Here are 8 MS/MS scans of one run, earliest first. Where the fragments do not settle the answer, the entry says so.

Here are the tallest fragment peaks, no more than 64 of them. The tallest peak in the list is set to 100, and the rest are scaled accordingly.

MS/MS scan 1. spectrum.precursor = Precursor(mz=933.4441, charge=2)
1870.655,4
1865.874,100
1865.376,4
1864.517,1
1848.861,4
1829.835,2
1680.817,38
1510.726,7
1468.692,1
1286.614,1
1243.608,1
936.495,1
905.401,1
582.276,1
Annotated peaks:
* 1243.61 = y12+
* 1510.73 = y15+ +PP[Oxidation]G
* 1680.82 = y17+ +P[Oxidation]G
* 905.40 = b10+
* 1865.87 = precursor+
Possible sequences: {"GQP[Oxidation]GPP[Oxidation]GPQGPP[Oxidation]GIGYEGR": 0.35, "other": 0.65}

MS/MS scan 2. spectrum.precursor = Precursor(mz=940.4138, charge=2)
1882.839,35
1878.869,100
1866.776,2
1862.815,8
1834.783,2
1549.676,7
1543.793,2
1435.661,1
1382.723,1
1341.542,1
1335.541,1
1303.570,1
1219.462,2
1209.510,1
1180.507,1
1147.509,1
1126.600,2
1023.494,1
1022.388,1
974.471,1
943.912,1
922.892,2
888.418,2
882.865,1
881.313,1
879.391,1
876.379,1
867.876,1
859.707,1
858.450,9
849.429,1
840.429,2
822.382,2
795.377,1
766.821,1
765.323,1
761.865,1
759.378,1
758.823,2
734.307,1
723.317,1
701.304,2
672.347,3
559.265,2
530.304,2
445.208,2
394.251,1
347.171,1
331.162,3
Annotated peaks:
* 331.16 = y3+ +PSQ
* 445.21 = y4+ +N
* 1022.39 = y9+
* 559.27 = b4+
* 672.35 = b5+ +L
* 759.38 = b6+ +S
* 858.45 = b7+ +V
* 1549.68 = b13+
* 840.43 = b7-H2O+
* 1303.57 = b11-H2O+
* 766.82 = b13-NH3++
Possible sequences: {"C[Carbamidomethyl]REILSVDC[Carbamidomethyl]STNNPSQ": 0.90}
Modifications: carbamidomethylation on C1 and carbamidomethylation on C9 | Chemical formula: C73H122N24O30S2 | Cleavage: one end was not made by the enzyme

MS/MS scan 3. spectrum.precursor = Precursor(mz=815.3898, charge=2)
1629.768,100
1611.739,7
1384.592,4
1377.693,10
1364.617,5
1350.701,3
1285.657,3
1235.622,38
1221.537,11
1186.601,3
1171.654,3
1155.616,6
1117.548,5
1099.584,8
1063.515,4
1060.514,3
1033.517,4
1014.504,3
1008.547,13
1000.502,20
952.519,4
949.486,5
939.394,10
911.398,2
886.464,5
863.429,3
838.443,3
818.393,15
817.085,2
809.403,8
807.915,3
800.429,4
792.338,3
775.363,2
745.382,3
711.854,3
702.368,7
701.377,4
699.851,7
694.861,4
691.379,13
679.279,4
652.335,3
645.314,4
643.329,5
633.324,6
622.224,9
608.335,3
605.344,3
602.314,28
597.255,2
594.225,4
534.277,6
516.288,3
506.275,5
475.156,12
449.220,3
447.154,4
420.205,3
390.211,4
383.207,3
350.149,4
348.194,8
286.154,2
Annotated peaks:
* 691.38 = y6+
* 838.44 = y7+ +F
* 1008.55 = y9+ +GL
* 1155.62 = y10+ +F
* 475.16 = b4+
* 622.22 = b5+ +F
* 792.34 = b7+ +GL
* 939.39 = b8+ +F
* 1221.54 = b11+ +PAN
* 1384.59 = b12+ +Y
* 447.15 = a4+
* 594.23 = a5+
* 911.40 = a8+
* 1629.77 = precursor+
Possible sequences: {"C[Pyro-carbamidomethyl]HGHFGLFPANYVK": 0.35, "other": 0.65}

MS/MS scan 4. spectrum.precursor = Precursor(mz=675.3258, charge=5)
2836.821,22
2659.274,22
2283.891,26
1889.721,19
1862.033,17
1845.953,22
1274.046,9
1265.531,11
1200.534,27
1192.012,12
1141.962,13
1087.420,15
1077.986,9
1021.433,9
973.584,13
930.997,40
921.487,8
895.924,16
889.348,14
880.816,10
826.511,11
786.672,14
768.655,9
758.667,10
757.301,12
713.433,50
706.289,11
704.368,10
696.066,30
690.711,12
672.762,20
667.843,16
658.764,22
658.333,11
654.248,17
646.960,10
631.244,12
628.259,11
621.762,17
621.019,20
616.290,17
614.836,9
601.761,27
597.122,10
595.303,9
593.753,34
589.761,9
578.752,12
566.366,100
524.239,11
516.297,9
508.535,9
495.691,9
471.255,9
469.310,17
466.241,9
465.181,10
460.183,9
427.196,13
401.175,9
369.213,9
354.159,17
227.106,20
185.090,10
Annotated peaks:
* 469.31 = y4+
* 566.37 = y5+ +P
* 713.43 = y6+ +F
* 826.51 = y7+ +L
* 973.58 = y8+ +F
* 931.00 = y17++
* 495.69 = b8++
* 1087.42 = b9+ +P
* 672.76 = b11++ +PC[Carbamidomethyl]
* 1889.72 = b16+
* 706.29 = b19+++ +LGG
* 1200.53 = b22++ +PSV
* 1274.05 = b23++ +F
* 1021.43 = b18-H2O++
* 2283.89 = b21-NH3+
* 1141.96 = b21-H2O++
* 1192.01 = b22-NH3++
* 1265.53 = b23-NH3++
Possible sequences: {"SC[Carbamidomethyl]DKTHTC[Carbamidomethyl]PPC[Carbamidomethyl]PAPELLGGPSVFLFPPKPK plus a potassium ion in place of a proton (+37.956 Da), site not determined": 0.40, "other": 0.60}

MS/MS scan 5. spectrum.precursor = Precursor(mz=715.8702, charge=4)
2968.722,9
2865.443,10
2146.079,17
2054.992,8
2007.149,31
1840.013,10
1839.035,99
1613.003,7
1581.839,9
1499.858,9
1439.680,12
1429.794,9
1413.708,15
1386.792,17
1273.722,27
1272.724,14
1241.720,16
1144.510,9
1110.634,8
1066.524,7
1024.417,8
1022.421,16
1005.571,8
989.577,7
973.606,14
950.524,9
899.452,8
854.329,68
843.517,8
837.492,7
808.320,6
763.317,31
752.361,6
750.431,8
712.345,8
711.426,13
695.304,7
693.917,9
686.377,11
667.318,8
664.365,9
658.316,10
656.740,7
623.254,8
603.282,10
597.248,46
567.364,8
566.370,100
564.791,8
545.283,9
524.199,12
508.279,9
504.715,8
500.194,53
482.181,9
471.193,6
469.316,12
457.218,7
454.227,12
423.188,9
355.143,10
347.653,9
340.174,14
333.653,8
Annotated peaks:
* 469.32 = y4+
* 566.37 = y5+ +P
* 973.61 = y8+ +FLF
* 1272.72 = y11+ +P[Oxidation]SV
* 1386.79 = y13+ +GG
* 1499.86 = y14+ +L
* 750.43 = y14++
* 1839.04 = y17+ +PEL
* 2007.15 = y19+ +PA
* 500.19 = b4+
* 597.25 = b5+ +P
* 347.65 = b6++ +P
* 854.33 = b7+ +C[Carbamidomethyl]
* 1022.42 = b9+ +PA
* 482.18 = b4-H2O+
* 355.14 = C[Carbamidomethyl]PP internal
* 508.28 = PAPEL internal
Possible sequences: {"THTC[Carbamidomethyl]PPC[Carbamidomethyl]PAPELLGGP[Oxidation]SVFLFPPKPK": 0.35, "other": 0.65}

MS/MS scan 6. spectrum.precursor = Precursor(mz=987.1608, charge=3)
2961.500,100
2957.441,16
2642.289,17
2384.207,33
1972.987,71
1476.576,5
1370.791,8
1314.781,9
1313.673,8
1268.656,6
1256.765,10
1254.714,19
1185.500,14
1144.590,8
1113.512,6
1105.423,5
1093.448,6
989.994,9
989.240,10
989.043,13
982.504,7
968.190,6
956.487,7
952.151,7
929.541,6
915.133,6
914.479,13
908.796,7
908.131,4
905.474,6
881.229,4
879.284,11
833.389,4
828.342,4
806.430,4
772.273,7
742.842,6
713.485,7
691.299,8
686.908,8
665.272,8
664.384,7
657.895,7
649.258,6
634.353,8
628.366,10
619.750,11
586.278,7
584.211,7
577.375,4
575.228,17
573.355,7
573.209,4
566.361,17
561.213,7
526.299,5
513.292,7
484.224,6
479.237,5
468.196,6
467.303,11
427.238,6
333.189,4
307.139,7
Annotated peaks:
* 566.36 = y5+
* 1256.77 = y11+
* 1370.79 = y13+ +GG
* 1144.59 = y21++
* 2642.29 = y24+ +PC[Carbamidomethyl]P
* 575.23 = b5+
* 1476.58 = b13+
Possible sequences: {"YGPPC[Carbamidomethyl]PSC[Carbamidomethyl]P[Oxidation]APEFLGGPSVFLFPPKPK": 0.15, "YGPPC[Carbamidomethyl]PSC[Carbamidomethyl]PAP[Oxidation]EFLGGPSVFLFPPKPK": 0.15, "other": 0.70}
The peaks do not settle the modification site.

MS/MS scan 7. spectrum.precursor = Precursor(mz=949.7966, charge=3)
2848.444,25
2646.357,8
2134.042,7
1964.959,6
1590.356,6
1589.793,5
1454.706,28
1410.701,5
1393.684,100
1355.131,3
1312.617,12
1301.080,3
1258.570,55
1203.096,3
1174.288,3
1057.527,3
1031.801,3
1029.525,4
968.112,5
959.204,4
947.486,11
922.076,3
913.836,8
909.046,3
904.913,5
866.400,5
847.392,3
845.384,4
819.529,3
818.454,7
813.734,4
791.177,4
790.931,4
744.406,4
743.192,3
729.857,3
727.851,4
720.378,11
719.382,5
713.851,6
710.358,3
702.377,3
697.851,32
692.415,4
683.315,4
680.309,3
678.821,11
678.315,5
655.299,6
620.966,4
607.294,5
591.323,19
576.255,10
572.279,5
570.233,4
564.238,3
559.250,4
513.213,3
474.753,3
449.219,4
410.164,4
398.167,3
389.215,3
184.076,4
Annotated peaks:
* 591.32 = y5+
* 719.38 = y6+ +Q
* 818.45 = y7+ +V
* 947.49 = y8+ +E
* 1393.68 = y11+ +PYW
* 1589.79 = y13+ +PV
* 1964.96 = y16+ +FNN
* 398.17 = b3+ +AYY
* 683.32 = b6+ +N[Deamidated]GI
* 1258.57 = b11+
* 1454.71 = b13+ +PV
* 866.40 = b8-NH3+
Possible sequences: {"AYYN[Deamidated]GISLFNNPVPYWEVQPATFR": 0.85, "other": 0.15}
Modifications: deamidation on N4 | Chemical formula: C136H187N31O37

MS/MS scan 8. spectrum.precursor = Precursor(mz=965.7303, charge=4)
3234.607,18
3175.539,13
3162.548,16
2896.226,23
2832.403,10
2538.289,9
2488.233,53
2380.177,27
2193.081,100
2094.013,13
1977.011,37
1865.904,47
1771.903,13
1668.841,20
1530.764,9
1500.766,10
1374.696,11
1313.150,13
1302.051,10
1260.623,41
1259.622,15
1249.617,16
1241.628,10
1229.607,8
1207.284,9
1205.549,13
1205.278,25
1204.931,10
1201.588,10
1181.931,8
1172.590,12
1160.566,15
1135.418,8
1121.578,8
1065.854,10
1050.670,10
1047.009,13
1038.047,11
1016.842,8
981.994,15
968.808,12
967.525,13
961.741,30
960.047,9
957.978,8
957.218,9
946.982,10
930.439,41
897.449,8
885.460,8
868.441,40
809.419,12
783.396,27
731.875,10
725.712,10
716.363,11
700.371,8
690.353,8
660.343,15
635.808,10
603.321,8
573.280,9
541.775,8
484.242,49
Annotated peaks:
* 484.24 = y4+
* 783.40 = y7+ +DAI
* 930.44 = y8+ +F
* 1172.59 = y10+ +EL
* 1259.62 = y11+ +S
* 1500.77 = y13+ +QI
* 1668.84 = y15+ +PA
* 885.46 = y16++ +T
* 2380.18 = y22+
* 700.37 = b7+
* 541.78 = b11++
* 690.35 = b14++ +PLS
* 2488.23 = b25+
* 1241.63 = y11-H2O+
* 981.99 = y18-NH3++
* 731.88 = b15-H2O++
* 1530.76 = b30-NH3++
* 3175.54 = b31-NH3+
Possible sequences: {"VMAVDALASSHPLSTP[Oxidation]ASEIN[Ammonia-loss]TPAQISELFDAISYSK": 0.30, "other": 0.70}

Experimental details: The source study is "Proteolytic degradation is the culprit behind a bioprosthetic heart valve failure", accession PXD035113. Sample: Homo sapiens. The digestion used trypsin. Acquisition was done on maXis.